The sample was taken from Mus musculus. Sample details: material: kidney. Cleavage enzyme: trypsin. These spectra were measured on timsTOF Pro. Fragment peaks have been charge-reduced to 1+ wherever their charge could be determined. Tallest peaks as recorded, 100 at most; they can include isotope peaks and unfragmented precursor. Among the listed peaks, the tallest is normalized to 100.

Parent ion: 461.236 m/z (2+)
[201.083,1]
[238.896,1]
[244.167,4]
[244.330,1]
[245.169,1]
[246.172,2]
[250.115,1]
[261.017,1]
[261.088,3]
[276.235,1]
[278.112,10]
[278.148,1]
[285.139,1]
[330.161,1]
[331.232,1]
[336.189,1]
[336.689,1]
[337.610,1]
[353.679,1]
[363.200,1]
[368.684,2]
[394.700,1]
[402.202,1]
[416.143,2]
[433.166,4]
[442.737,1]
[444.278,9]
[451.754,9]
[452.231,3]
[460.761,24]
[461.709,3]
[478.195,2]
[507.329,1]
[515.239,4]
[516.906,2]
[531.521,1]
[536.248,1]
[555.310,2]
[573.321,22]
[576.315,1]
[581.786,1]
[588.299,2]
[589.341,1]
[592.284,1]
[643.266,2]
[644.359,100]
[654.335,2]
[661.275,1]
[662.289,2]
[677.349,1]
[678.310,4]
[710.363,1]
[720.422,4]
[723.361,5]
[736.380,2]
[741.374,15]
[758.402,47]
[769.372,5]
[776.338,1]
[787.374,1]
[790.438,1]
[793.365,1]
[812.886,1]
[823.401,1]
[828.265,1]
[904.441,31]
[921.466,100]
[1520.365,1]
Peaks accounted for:
244.167: y2
444.278: y3
573.321: y4
644.359: y5
758.402: y6
278.112: b2
478.195: b4
678.310: b5
555.310: y4-H2O
741.374: y6-NH3
261.088: b2-NH3
661.275: b5-NH3
250.115: a2
452.231: p-H2O++
921.466: p
245.169: y2 M+1
Proposed peptide: YNAEK(+72.02)PK
Estimated confidence: fairly high, 90%
Other possibilities: none
Modifications: lactylation on K5
Calculated monoisotopic mass: 920.4603 Da
Organism: Mus musculus